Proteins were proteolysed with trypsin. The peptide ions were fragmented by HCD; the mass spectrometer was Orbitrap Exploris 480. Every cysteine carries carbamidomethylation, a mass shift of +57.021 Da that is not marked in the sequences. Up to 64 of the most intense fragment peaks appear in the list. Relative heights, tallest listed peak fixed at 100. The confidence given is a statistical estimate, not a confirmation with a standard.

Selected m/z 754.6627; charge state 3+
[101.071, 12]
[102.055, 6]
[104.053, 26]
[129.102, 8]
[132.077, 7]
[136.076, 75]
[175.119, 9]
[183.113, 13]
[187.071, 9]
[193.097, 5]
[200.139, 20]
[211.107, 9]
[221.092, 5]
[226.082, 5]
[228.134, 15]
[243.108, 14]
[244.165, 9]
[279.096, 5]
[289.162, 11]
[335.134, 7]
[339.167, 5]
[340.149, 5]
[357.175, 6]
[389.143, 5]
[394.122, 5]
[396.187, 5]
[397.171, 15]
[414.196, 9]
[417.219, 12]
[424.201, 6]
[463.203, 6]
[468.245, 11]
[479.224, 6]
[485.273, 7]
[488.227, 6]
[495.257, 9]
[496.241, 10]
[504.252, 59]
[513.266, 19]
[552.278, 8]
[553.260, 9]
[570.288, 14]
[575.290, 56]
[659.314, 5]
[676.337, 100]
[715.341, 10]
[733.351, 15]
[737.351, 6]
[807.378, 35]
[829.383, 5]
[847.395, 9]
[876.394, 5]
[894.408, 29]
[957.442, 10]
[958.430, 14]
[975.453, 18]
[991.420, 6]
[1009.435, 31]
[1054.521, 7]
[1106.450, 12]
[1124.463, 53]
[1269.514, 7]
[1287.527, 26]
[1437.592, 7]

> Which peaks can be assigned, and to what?
* 101.071 = a1
* 102.055 = imm(E)
* 104.053 = imm(M)
* 136.076 = imm(Y)
* 175.119 = y1
* 187.071 = int EG
* 193.097 = int GY-CO
* 200.139 = a2
* 211.107 = b2-NH3
* 221.092 = int GY
* 228.134 = b2
* 243.108 = int NQ
* 279.096 = int YD
* 289.162 = y2
* 335.134 = int GYN
* 339.167 = b3-H2O
* 340.149 = b3-NH3
* 357.175 = b3
* 394.122 = int YDD
* 396.187 = b4-H2O
* 397.171 = b4-NH3
* 414.196 = b4
* 417.219 = y3
* 485.273 = a5
* 495.257 = b5-H2O
* 496.241 = b5-NH3
* 504.252 = y4
* 513.266 = b5
* 552.278 = b6-H2O
* 553.260 = b6-NH3
* 570.288 = b6
* 575.290 = y5
* 659.314 = y6-NH3
* 676.337 = y6
* 715.341 = b7-H2O
* 733.351 = b7
* 807.378 = y7
* 829.383 = b8-H2O
* 847.395 = b8
* 876.394 = y8-H2O
* 894.408 = y8
* 957.442 = b9-H2O
* 958.430 = b9-NH3
* 975.453 = b9
* 991.420 = y9-H2O
* 1009.435 = y9
* 1106.450 = y10-H2O
* 1124.463 = y10
* 1269.514 = y11-H2O
* 1287.527 = y11
* 1437.592 = b13-H2O

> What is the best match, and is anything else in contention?
QVEGVGYNQYDDSMTASQNR
Probability correct: 99%

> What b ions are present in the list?
b2, b3, b4, b5, b6, b7, b8 and b9.

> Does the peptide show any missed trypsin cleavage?
None were missed.

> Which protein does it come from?
OmpA family protein (EAJ06_18815, A0A4Q5HBG8, Bacteroides intestinalis), residues 185 to 204; number of other genes with the same peptide: 2.

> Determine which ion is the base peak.
Peak at m/z 676.337, assigned y6: the last 6 residues (TASQNR), charge 1+.